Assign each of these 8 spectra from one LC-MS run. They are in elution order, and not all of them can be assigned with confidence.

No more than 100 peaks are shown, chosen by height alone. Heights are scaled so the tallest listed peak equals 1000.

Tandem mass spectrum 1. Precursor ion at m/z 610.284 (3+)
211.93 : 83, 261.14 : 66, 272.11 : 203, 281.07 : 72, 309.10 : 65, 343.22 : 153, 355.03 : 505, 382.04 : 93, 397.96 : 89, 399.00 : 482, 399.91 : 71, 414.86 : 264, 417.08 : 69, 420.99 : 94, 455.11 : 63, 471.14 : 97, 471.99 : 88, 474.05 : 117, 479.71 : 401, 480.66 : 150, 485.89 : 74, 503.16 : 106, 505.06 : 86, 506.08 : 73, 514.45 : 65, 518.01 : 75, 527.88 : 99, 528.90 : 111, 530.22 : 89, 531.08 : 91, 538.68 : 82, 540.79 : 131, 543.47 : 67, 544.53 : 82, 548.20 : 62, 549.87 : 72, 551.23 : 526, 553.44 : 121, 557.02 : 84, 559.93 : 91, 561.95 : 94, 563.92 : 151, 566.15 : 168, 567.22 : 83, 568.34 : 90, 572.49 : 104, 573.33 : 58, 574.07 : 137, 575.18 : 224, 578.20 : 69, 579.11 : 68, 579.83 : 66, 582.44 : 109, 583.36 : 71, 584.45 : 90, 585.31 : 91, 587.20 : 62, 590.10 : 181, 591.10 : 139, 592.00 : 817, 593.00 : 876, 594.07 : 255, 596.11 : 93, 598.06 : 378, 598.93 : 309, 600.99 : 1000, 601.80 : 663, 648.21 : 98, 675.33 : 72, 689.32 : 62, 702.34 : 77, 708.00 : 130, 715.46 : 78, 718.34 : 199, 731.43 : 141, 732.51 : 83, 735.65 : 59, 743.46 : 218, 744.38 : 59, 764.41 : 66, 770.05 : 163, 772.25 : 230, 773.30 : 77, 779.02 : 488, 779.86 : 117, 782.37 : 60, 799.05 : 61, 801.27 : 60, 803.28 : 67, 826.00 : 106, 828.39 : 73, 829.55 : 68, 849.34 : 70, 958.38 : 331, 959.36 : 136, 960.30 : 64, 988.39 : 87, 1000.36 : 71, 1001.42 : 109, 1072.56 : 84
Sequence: QAASLLADDDPSDDAAPR selected as M+1 - fairly confident
What each peak is: 593.00 [b12^2], 779.02 [b16^2], 414.86 [y8^2], 743.46 [b15^2], 272.11 [y2], 343.22 [y3], 731.43 [y7], 708.00 [b14^2], 471.14 [b5], 732.51 [y7 isotope], 828.39 [y8], 1000.36 [b10], 587.20 [y11^2]

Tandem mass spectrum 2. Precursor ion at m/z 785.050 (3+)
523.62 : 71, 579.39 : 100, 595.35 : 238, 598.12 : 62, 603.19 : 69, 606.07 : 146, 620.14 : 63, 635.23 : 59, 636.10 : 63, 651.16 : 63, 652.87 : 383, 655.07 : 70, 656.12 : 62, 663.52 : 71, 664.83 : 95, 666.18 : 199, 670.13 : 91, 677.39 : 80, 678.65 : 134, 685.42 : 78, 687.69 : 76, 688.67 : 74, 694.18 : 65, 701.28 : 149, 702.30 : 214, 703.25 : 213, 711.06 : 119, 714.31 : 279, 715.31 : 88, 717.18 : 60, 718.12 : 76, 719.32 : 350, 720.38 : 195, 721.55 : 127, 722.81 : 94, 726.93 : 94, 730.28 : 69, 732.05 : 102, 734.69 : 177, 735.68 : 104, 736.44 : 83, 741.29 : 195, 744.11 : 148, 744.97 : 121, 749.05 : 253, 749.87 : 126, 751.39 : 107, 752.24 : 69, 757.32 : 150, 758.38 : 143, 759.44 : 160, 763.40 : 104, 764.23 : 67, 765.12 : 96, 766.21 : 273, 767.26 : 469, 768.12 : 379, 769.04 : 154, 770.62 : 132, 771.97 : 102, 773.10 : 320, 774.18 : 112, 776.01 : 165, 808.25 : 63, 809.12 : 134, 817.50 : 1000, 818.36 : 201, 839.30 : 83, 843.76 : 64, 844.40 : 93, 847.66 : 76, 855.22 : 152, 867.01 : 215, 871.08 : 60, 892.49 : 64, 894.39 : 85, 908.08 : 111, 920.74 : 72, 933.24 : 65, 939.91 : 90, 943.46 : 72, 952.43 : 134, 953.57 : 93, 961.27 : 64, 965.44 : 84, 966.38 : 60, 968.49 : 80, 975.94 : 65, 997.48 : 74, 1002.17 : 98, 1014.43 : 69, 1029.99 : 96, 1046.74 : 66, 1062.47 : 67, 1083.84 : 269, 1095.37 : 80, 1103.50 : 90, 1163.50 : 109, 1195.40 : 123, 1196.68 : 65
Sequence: SVYVGNVPQNVTEADLENEFK selected as M+1 - confident
What each peak is: 817.50 [y14^2], 719.32 [b7], 1083.84 [y19^2], 867.01 [y15^2], 666.18 [y5], 720.38 [b7 isotope], 952.43 [y17^2], 1195.40 [y10], 579.39 [b11^2], 1002.17 [y18^2], 1029.99 [b19^2], 1103.50 [b20^2], 894.39 [y7], 965.44 [y8], 966.38 [y8 isotope]

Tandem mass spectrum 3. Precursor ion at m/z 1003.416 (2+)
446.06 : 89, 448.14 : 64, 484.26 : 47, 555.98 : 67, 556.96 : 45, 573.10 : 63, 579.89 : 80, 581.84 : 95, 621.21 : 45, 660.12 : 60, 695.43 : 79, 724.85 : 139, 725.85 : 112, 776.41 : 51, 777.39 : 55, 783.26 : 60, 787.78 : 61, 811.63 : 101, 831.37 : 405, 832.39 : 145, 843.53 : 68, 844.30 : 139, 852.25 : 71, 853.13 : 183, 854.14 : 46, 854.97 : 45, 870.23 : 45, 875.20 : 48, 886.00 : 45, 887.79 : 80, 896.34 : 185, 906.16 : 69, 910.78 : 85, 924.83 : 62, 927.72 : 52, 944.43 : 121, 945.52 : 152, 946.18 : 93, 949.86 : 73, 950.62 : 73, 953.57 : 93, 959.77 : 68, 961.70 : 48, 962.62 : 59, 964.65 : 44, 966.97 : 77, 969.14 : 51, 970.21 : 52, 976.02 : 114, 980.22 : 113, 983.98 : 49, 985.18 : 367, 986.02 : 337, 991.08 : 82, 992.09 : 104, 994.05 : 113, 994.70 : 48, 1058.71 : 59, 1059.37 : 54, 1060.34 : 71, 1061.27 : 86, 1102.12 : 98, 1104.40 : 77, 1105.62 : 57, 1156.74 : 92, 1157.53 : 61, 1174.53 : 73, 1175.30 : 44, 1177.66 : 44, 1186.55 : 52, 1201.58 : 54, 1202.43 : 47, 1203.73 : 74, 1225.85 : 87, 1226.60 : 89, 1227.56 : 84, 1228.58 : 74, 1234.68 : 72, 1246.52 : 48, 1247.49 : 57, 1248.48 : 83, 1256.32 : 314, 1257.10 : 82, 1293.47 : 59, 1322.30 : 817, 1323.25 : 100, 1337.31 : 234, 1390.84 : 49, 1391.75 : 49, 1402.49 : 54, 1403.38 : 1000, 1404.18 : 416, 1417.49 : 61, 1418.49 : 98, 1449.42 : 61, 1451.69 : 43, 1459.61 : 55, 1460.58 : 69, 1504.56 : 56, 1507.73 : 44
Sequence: DWNGDGDDADLPLMDEAR selected as M+1 - fairly confident
What each peak is: 831.37 [y7], 945.52 [y17^2], 832.39 [y7 isotope], 944.43 [y8], 994.05 [precursor-H2O^2], 946.18 [b9], 1061.27 [b10], 1174.53 [b11], 1417.49 [y13], 1059.37 [y9], 875.20 [b8], 621.21 [y5]

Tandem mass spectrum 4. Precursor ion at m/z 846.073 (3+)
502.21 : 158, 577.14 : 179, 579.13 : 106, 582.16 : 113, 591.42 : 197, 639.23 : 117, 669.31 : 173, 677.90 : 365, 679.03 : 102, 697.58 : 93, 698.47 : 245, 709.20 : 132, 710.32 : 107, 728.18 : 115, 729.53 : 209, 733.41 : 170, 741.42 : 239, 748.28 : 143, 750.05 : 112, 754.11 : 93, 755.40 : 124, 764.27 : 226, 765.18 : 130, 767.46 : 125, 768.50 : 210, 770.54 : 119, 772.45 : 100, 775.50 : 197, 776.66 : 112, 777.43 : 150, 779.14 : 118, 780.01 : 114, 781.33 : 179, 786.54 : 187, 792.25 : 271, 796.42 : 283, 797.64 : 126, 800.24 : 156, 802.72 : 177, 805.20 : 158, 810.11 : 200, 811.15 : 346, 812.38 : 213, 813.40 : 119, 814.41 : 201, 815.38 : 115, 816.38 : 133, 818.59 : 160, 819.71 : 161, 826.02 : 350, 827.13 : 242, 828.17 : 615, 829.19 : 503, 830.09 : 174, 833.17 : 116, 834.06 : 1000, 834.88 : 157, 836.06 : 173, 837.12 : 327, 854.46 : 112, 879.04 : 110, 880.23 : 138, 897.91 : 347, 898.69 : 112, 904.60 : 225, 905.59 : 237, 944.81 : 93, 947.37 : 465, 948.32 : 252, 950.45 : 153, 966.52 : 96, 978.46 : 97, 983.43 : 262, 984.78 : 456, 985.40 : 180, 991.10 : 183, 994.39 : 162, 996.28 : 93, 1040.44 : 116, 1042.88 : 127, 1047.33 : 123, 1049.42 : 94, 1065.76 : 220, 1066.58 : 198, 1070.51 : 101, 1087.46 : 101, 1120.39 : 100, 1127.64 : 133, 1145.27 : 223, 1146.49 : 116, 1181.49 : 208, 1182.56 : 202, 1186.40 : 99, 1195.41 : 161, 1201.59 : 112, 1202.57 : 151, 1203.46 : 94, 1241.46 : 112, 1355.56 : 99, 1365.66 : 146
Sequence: EYHLIDGGVAANNPTMAAMSMITK selected as M+1 - leaning
What each peak is: 828.17 [b7], 677.90 [b13^2], 826.02 [y16^2], 983.43 [y9], 1181.49 [y11], 781.33 [y7], 854.46 [y17^2]

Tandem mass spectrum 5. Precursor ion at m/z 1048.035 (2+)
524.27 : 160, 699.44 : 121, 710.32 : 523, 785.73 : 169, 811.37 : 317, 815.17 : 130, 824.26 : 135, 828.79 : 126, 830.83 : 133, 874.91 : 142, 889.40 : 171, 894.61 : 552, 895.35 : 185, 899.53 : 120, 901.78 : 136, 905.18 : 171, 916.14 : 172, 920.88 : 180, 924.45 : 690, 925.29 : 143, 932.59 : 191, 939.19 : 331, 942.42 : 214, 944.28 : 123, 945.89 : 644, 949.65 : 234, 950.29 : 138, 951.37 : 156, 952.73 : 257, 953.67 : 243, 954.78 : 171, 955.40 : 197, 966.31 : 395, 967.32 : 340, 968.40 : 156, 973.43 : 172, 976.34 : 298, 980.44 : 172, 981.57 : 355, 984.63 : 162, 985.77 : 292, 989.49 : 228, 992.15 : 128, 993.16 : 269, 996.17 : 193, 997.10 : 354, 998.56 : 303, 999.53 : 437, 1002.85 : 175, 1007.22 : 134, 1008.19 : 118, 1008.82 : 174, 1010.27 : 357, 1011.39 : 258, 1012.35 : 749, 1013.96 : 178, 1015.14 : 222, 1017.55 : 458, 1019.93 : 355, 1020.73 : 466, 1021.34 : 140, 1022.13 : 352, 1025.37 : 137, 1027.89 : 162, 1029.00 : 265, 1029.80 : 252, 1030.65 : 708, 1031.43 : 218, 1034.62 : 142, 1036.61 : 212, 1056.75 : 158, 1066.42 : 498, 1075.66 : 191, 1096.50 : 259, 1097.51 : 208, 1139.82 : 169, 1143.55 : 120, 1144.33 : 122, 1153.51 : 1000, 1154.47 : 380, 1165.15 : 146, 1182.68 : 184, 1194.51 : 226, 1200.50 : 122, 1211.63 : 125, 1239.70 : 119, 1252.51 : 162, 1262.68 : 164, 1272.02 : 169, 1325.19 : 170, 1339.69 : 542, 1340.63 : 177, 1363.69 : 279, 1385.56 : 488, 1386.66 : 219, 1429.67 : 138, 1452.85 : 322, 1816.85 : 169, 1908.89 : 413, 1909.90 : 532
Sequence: SVDDLILSVGSGGGGAPAAAAAAPA - fairly confident
What each peak is: 1153.51 [y16], 924.45 [b9-H2O], 1339.69 [y18], 1909.90 [y23 isotope], 710.32 [y9], 1385.56 [b16], 999.53 [b10], 1908.89 [y23], 1154.47 [y16 isotope], 981.57 [b10-H2O], 1452.85 [y19], 1096.50 [y15], 1386.66 [b16 isotope], 942.42 [b9], 1097.51 [y15 isotope], 895.35 [y12], 1340.63 [y18 isotope], 1252.51 [y17], 524.27 [y7-H2O], 925.29 [b9-H2O isotope], 1200.50 [b13], 1143.55 [b12]

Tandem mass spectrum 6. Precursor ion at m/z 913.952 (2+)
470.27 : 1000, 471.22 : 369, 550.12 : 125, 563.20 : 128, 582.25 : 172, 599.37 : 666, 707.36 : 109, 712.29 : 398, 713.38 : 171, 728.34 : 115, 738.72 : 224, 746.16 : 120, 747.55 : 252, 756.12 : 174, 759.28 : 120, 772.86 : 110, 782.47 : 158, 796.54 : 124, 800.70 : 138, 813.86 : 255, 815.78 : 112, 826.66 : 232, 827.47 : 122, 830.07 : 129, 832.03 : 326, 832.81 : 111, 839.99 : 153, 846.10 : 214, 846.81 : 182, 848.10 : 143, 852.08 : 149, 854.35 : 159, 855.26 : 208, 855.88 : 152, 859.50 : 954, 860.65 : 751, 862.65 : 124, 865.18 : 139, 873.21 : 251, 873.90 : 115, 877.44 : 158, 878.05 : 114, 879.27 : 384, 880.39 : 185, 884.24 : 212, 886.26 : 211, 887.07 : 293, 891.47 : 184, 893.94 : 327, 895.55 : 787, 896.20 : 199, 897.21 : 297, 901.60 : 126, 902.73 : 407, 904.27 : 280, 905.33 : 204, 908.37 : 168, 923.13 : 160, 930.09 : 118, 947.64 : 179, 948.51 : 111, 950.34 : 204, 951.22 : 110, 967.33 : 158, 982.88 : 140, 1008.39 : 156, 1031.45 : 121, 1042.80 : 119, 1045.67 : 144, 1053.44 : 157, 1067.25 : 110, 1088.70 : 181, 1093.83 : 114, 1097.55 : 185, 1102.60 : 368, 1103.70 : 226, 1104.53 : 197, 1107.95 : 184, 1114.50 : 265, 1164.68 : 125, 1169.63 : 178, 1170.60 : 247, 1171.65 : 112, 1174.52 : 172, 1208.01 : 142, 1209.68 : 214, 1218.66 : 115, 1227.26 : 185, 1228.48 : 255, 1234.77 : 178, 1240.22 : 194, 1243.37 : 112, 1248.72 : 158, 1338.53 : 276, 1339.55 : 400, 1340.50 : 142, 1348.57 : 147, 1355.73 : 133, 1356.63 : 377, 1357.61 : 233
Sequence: SIDYNMGWFLEPVVR selected as M+1 - confident
What each peak is: 470.27 [y4], 859.50 [y7], 599.37 [y5], 1339.55 [b11-NH3], 712.29 [y6], 1356.63 [b11], 471.22 [y4 isotope], 1102.60 [y9], 1114.50 [b9], 1357.61 [b11 isotope], 1103.70 [y9 isotope], 950.34 [b8-NH3], 713.38 [y6 isotope], 967.33 [b8], 1045.67 [y8], 1340.50 [b11-NH3 isotope], 951.22 [b8-NH3 isotope], 707.36 [b6-NH3]

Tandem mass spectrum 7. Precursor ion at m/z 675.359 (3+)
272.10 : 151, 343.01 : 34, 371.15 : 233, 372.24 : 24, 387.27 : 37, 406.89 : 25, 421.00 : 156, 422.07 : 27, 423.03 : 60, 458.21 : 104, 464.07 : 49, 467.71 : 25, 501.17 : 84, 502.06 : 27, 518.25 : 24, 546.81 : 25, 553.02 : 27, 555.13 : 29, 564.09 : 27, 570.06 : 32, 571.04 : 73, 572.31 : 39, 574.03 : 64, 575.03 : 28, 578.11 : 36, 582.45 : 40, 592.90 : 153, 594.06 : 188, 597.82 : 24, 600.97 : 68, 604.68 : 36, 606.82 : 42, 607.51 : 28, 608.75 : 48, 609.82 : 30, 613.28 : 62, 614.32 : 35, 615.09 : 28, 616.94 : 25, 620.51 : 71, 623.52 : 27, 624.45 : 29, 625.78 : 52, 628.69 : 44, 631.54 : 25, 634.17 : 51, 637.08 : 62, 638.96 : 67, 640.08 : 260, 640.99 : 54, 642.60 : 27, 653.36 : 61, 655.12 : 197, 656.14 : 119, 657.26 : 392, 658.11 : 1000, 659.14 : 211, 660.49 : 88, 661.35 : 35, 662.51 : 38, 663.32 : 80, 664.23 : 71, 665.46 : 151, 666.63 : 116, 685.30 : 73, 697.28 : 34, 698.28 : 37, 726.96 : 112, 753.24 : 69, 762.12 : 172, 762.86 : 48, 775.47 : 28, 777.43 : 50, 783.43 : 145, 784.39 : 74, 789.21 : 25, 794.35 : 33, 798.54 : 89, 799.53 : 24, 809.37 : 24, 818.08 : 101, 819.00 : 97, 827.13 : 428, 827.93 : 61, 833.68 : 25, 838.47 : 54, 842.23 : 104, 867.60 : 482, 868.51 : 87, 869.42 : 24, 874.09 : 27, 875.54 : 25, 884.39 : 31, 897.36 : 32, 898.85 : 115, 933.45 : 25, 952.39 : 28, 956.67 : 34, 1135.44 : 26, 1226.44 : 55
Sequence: ASDLNPVWNEVLNLSVPR selected as M+1 - fairly confident
What each peak is: 867.60 [b16-H2O^2], 827.13 [b15^2], 371.15 [y3], 762.12 [y13^2], 272.10 [y2], 783.43 [b14^2], 726.96 [b13^2], 458.21 [y4], 818.08 [b15-H2O^2], 798.54 [y7], 501.17 [b5], 685.30 [y6], 387.27 [b4], 697.28 [b7], 502.06 [b5 isotope], 372.24 [y3 isotope], 799.53 [y7 isotope]

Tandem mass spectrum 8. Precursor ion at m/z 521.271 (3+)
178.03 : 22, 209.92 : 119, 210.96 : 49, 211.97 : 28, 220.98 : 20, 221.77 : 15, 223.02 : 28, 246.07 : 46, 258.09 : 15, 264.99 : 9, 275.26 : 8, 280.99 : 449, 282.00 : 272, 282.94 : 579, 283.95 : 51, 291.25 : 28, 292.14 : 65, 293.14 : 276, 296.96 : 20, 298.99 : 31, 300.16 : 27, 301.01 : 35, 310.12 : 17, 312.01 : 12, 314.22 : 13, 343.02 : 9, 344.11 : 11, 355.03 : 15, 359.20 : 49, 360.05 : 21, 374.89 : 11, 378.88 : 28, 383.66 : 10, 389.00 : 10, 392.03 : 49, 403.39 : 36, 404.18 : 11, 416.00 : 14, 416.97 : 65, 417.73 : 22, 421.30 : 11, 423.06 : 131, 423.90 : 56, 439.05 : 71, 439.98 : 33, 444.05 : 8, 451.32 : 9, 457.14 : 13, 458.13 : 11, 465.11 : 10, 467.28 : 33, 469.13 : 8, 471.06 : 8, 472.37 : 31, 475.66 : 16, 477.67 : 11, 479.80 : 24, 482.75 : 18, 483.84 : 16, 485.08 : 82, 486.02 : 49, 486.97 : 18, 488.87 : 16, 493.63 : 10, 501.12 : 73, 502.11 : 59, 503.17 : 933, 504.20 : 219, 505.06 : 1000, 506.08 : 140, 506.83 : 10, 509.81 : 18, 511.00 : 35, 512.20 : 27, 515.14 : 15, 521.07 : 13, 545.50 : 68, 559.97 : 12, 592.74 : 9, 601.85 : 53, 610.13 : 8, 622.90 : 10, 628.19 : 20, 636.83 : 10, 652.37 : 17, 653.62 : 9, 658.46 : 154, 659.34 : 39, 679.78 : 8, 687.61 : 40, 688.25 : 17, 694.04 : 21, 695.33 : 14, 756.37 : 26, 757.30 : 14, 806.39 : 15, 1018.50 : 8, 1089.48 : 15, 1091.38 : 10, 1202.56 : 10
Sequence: DAAGEALGAFDALLAR selected as M+1 - fairly confident
What each peak is: 658.46 [y6 or b14^2], 439.05 [y8^2], 545.50 [b12^2], 601.85 [b13^2], 359.20 [y3], 246.07 [y2], 403.39 [y7^2], 467.28 [y9^2], 472.37 [y4], 378.88 [b9^2], 756.37 [b9], 694.04 [b15^2], 757.30 [b9 isotope]

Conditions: Proteins were digested with trypsin. Fragmentation technique: CID. The fragment scans are low resolution (about ±0.5 m/z).